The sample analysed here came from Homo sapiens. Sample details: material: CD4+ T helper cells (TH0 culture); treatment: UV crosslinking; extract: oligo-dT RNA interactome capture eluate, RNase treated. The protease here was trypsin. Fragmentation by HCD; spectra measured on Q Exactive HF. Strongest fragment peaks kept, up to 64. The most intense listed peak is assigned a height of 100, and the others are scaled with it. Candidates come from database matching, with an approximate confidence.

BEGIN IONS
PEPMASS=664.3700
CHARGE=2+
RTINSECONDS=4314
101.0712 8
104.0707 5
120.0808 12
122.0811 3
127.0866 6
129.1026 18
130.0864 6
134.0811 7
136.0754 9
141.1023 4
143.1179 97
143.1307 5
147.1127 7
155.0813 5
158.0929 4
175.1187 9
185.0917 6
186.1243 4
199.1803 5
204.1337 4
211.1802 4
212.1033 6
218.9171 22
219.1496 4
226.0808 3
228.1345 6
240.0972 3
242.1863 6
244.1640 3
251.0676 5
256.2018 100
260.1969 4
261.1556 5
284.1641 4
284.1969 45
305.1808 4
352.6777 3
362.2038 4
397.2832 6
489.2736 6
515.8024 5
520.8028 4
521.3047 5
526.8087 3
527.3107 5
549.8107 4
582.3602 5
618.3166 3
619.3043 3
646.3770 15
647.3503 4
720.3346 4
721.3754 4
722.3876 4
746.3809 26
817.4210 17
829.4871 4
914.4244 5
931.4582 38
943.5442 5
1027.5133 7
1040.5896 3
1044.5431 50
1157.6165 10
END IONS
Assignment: [+57.0215]-ILLNAGAEINSR, 0.80
Peak labels:
a2+: 256.2018
a1+: 143.1179
y10+: 1044.5431
b2+: 284.1969
y9+: 931.4582
y7+: 746.3809
y8+: 817.4210
y11+: 1157.6165
y1+: 175.1187
y10-NH3+: 1027.5133
b3+: 397.2832
y4+: 489.2736
internal-LN: 228.1345
y9-NH3+: 914.4244
b5+: 582.3602
y1-NH3+: 158.0929
y5+: 618.3166